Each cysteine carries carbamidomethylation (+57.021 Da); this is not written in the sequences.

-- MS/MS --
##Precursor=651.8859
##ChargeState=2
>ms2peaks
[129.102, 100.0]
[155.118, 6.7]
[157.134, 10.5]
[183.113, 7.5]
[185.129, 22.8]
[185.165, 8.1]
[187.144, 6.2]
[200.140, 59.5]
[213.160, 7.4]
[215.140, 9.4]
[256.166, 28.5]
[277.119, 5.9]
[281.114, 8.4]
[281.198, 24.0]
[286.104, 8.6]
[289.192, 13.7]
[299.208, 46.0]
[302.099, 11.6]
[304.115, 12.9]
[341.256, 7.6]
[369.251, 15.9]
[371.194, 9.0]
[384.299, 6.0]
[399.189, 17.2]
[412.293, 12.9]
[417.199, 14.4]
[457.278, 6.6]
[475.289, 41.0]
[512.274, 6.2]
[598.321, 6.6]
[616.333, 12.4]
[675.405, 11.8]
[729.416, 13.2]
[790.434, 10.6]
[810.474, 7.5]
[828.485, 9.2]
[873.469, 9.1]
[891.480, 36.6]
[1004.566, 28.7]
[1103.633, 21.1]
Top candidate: AKVITDSIKAGSL
Reliability: 99%
Formula: C57H103N15O19 | Calculated monoisotopic mass: 1301.7555 Da | Precursor mass error: +1.4 ppm | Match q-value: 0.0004 | From protein: Retinoid-inducible serine carboxypeptidase (CELE_Y32F6A.5, G5EDP0) | Position in protein: 168-180 | Taxon: Caenorhabditis elegans
Annotated peaks: 200.14 is b2; 299.21 is b3; 475.29 is y5; 891.48 is y9; 1004.57 is y10; 281.20 is b3-H2O; 1103.63 is y11; 417.20 is int(ITDS); 304.12 is int(TDS); 412.29 is b4; 675.41 is y7; 790.43 is y8; 215.14 is int(IT); 828.49 is b8; 873.47 is y9-H2O; 286.10 is int(TDS-H2O); 185.17 is int(VI-CO); 341.26 is int(KVI); 183.11 is b2-NH3; 810.47 is b8-H2O; 213.16 is int(VI); 457.28 is y5-H2O; 187.14 is int(IT-CO); 384.30 is a4

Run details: Source organism: Caenorhabditis elegans. The sample: strain: syp-4::ha(ie29); gfp::cosa-1(meIs8); genotype: HA-tagged SYP-4, GFP-tagged COSA-1; material: meiotic nuclei from germline; time: young adult (48 hours after L1); medium: peptone-enriched nematode growth medium with E. coli OP50; treatment: bait: anti-HA antibody (SYP-4::HA); extract: anti-HA immunoprecipitation, in-gel digestion. Protein cleavage by chymotrypsin.